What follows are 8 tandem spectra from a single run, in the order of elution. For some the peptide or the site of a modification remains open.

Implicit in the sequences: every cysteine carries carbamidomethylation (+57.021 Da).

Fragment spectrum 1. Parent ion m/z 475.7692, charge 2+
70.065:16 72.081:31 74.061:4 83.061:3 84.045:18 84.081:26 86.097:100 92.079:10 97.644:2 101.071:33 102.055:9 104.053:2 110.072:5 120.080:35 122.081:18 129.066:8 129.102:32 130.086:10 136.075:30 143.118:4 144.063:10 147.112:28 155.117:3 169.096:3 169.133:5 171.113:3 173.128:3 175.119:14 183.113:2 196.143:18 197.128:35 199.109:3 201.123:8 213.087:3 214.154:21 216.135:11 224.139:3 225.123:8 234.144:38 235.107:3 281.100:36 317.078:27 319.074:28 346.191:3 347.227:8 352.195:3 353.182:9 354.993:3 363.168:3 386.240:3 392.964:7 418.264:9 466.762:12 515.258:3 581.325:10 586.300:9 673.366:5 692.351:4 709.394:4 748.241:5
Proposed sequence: QIQYAISK
Estimated probability: 99%
Mods: none
Calculated mass: 949.5233 Da
Precursor neutral mass: 949.524 Da
What each peak is:
- imm. L/I, 86.10
- y2, 234.14
- a1, 101.07
- y1-H2O, 129.10
- imm. Y, 136.08
- y1, 147.11
- imm. K-NH3, 84.08
- a2, 214.15
- imm. Q-NH3, 84.05
- prec-H2O^2+, 466.76
- y2-H2O, 216.14
- y5, 581.33
- y1-NH3, 130.09
- b5-H2O, 586.30
- b3-NH3, 353.18
- y4, 418.26
- y3, 347.23
- y4-NH3^2+, 201.12
- b2-NH3, 225.12
- b4-H2O, 515.26
- internal-YA, 235.11
- internal-QYA, 363.17
- y6-H2O^2+, 346.19
- b3-H2O, 352.20
- b2-H2O, 224.14

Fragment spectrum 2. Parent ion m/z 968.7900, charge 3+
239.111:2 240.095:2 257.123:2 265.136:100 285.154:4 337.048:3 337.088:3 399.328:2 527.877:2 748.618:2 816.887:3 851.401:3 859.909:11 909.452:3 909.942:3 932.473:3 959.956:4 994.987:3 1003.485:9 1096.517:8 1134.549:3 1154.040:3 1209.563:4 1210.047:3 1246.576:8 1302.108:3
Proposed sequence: GVQQGQDWSTVSFSNRPQSAASSSHQK
Estimated probability: 90%
Mods: none
Calculated mass: 2903.3547 Da
Precursor neutral mass: 2903.348 Da
What each peak is:
- y16^2+, 859.91
- y19^2+, 1003.49
- y23^2+, 1246.58
- y20^2+, 1096.52
- b3, 285.15
- y22-NH3^2+, 1209.56
- y18^2+, 959.96
- y24-NH3^2+, 1302.11
- y17^2+, 909.45
- y19-NH3^2+, 994.99
- y16-NH3^2+, 851.40
- y21^2+, 1154.04

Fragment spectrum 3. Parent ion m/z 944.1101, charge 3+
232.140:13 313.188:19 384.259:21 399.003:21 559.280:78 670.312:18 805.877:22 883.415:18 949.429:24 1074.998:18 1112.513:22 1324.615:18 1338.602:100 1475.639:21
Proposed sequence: ALAGVDGVFHM[Oxidation]AAVHPEYGFADTPEGR
Estimated probability: 90%
Mods: oxidation on M11
Calculated mass: 2829.3181 Da
Precursor neutral mass: 2829.308 Da
What each peak is:
- y12, 1338.60
- y5, 559.28
- y9, 949.43
- y10, 1112.51
- y13, 1475.64
- b4, 313.19
- y2, 232.14

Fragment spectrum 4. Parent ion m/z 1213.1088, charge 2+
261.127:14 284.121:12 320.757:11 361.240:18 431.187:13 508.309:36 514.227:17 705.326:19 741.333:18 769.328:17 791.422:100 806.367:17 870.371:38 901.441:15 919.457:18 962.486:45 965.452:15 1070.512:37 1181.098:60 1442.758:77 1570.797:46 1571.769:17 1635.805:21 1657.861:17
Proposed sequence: LM[Oxidation]NQEHTIGPVNIGNPGEFTIK
Estimated probability: 90%
Mods: oxidation on M2
Calculated mass: 2424.2107 Da
Precursor neutral mass: 2424.203 Da
What each peak is:
- y7, 791.42
- y14, 1442.76
- prec-CH4SO^2+, 1181.10
- y9, 962.49
- b7, 870.37
- y4, 508.31
- b6-CH4SO, 705.33
- a6, 741.33
- y3, 361.24
- b8-CH4SO, 919.46
- b6, 769.33
- b8-H2O, 965.45
- b2, 261.13
- internal-PGEF, 431.19
- internal-PGE, 284.12

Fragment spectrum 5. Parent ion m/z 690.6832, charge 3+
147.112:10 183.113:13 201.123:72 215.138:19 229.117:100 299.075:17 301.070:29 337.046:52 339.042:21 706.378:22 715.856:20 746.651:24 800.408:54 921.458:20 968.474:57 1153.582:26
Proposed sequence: VEIEGLFEGKDFSETLTR
Estimated probability: 90%
Mods: none
Calculated mass: 2069.0317 Da
Precursor neutral mass: 2069.028 Da
What each peak is:
- b2, 229.12
- a2, 201.12
- y8, 968.47
- y14^2+, 800.41
- y10, 1153.58
- y6, 706.38
- y16^2+, 921.46
- internal-TL, 215.14

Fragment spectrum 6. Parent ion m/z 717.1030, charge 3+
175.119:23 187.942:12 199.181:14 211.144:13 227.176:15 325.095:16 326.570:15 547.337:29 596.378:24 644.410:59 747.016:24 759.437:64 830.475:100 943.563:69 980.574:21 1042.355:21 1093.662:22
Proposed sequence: LPTSVKPGSLILIADGSLVLR
Estimated probability: 90%
Mods: none
Calculated mass: 2148.2882 Da
Precursor neutral mass: 2148.287 Da
What each peak is:
- y8, 830.48
- y9, 943.56
- y7, 759.44
- y6, 644.41
- b11^2+, 547.34
- y1, 175.12
- b11, 1093.66
- b10, 980.57
- internal-LI, 227.18
- internal-LI-CO, 199.18
- b2, 211.14

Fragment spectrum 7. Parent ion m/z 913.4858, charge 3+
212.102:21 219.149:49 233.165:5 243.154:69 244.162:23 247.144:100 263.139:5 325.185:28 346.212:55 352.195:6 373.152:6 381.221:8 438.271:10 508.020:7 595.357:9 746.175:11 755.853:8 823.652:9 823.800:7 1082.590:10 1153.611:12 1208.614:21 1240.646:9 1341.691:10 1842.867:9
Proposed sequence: VFVLPNLLTAEEATSADSSVVTLHPK
Estimated probability: 90%
Mods: none
Calculated mass: 2737.4538 Da
Precursor neutral mass: 2737.436 Da
What each peak is:
- b2, 247.14
- b3, 346.21
- a2, 219.15
- internal-LPN, 325.19
- y2, 244.16
- internal-PN, 212.10
- y11, 1153.61
- internal-LPNL, 438.27
- y13, 1341.69
- y10, 1082.59
- y5, 595.36
- y12, 1240.65
- y18, 1842.87
- y3, 381.22
- internal-TLH, 352.20

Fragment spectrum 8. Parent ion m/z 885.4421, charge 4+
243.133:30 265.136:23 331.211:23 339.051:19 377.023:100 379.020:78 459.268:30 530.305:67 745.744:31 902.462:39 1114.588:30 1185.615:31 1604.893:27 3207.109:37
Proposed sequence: LELAQFAELEAFSQFASDLDQATQNQLAQGVR
Estimated probability: 60%
Precursor neutral mass: 3537.739 Da
What each peak is:
- y5, 530.31
- b8, 902.46
- y11, 1185.62
- y10, 1114.59
- b2, 243.13
- y4, 459.27
- y3, 331.21

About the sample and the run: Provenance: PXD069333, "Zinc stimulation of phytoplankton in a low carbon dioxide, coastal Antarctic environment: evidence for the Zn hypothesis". Experimental condition: organism: marine phytoplankton community (marine metagenome); material: seawater particulate biomass on GFF filter; setting: coastal Antarctic surface ocean, shipboard incubation; treatment: iron + zinc. The protease here was trypsin. Note that the instrument was Orbitrap Fusion.